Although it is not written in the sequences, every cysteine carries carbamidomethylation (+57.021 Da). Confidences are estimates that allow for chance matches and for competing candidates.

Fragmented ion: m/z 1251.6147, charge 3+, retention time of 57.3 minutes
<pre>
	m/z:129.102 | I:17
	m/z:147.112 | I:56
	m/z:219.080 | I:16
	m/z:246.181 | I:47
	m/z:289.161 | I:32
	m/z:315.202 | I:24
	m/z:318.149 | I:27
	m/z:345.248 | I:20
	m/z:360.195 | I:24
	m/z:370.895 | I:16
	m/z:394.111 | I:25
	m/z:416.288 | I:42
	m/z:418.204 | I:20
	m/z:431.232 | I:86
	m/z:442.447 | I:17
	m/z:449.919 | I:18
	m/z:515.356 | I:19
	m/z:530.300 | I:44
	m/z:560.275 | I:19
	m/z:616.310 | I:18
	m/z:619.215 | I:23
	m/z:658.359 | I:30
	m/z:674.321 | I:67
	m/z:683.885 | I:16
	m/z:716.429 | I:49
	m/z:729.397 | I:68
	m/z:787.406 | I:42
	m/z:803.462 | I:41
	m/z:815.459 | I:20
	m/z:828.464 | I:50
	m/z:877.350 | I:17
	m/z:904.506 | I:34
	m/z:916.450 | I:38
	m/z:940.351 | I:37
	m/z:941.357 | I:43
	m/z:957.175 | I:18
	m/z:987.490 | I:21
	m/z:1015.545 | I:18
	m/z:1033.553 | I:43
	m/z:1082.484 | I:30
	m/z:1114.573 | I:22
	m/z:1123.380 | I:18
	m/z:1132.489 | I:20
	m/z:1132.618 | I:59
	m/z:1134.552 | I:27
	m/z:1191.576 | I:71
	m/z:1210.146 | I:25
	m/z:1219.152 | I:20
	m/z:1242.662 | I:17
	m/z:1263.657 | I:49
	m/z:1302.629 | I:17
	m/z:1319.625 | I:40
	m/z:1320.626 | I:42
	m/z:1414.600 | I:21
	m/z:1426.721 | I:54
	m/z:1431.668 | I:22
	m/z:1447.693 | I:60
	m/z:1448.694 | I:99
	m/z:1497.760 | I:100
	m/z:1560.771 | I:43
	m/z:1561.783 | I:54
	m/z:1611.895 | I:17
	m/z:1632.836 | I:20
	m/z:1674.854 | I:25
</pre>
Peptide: IVM(ox)AVQAVDNGPLTNCQDEAIAYMVETSSNVAVVK
How sure: 99%
PTMs: oxidation on M3
Chemical formula: C159H262N42O56S3
Theoretical neutral mass: 3751.8107 Da
Intensity explained: 46%
Bonds covered: 20 of 34
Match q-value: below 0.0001
Measured neutral mass: 3751.822 Da
Order not fixed by the main ion series: I1-M3, D9-I21
Matched peaks: y1-H2O = 129.102, y1 = 147.112, internal-M(ox)A = 219.080, y2 = 246.181, y6++ = 315.202, internal-VM(ox)A = 318.149, y3 = 345.248, b3 = 360.195, y4 = 416.288, b4 = 431.232, y5 = 515.356, b5 = 530.300, b6 = 658.359, y7 = 716.429, b7 = 729.397, y8 = 803.462, b8 = 828.464, y9 = 904.506, y10-H2O = 1015.545, y10 = 1033.553, y11 = 1132.618, y12 = 1263.657, y13 = 1426.721, y14 = 1497.760

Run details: Sample source (organism): Prevotella intermedia ATCC 25611 = DSM 20706. Recorded for this sample: strain: ATCC 25611. Protein digestion was performed with trypsin. The mass spectrometer used for acquisition was Orbitrap Fusion Lumos.